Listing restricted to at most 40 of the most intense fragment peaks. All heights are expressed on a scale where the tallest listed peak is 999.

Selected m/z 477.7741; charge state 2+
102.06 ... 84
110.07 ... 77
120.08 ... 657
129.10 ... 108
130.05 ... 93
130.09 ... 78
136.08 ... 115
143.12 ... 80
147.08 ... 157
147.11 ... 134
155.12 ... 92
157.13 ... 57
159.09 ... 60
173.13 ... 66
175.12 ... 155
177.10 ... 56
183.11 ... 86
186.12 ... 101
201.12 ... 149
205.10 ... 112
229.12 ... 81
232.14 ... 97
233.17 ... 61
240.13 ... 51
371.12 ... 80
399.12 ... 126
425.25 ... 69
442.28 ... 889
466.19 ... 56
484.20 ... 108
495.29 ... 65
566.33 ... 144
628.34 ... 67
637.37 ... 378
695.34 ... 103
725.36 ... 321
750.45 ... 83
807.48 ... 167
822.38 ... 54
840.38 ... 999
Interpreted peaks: y1 +K (147.11) | y3 +K[Carbamidomethyl]Y (495.29) | y4 +A (566.33) | y5 +A (637.37) | y6 +I (750.45) | y7 +G (807.48) | b2 +FG (205.10) | y1-H2O (129.10) | y1-NH3 (130.09) | b6-NH3 (628.34) | a2 (177.10) | immonium F (120.08) | immonium Y (136.08)
Peptide: FGIAAK[Carbamidomethyl]YK
Est. probability: 75%
Not ruled out: other 25%

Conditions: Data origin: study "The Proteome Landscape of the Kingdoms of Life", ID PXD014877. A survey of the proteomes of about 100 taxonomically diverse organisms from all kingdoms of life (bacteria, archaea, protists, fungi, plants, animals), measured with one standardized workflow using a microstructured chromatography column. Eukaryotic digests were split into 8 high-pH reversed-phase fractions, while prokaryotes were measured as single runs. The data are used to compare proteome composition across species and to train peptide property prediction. Experimental condition: organism: Gallus gallus; fraction: high-pH fraction 7. Proteolysis: trypsin. Precursors were fragmented using HCD; instrument: Q Exactive.